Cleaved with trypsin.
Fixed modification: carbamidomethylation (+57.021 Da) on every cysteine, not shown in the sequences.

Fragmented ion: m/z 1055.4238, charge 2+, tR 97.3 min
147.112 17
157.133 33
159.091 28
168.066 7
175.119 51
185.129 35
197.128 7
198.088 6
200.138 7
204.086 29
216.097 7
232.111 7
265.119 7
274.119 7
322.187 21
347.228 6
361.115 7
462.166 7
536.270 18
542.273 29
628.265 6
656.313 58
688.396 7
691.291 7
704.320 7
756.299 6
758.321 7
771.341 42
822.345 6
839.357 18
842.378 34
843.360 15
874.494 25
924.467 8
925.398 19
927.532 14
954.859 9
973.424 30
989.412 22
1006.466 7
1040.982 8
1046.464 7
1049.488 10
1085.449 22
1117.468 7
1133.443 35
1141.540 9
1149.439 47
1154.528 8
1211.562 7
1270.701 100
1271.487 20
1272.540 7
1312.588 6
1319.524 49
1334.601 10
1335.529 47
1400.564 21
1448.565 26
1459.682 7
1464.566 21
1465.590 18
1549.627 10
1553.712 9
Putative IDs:
1) AIMDNTEWCM[Oxidation]ADNGYFR (prob. 70%)
2) AIM[Oxidation]DNTEWCMADNGYFR (prob. 25%)
These differ only in where the modification sits.
Measured neutral mass: 2108.833 Da
Peak identities for the leading candidate: 157.133 a2; 159.091 immonium W; 175.119 y1; 185.129 b2; 198.088 int(NT-H2O); 216.097 int(NT); 322.187 y2; 361.115 int(MDN); 462.166 int(MDNT); 542.273 y4; 656.313 y5; 771.341 y6; 842.378 y7; 954.859 y15-NH3++; 989.412 y8; 1085.449 y9-CH4SO; 1149.439 y9; 1335.529 y10; 1400.564 y11-CH4SO; 1464.566 y11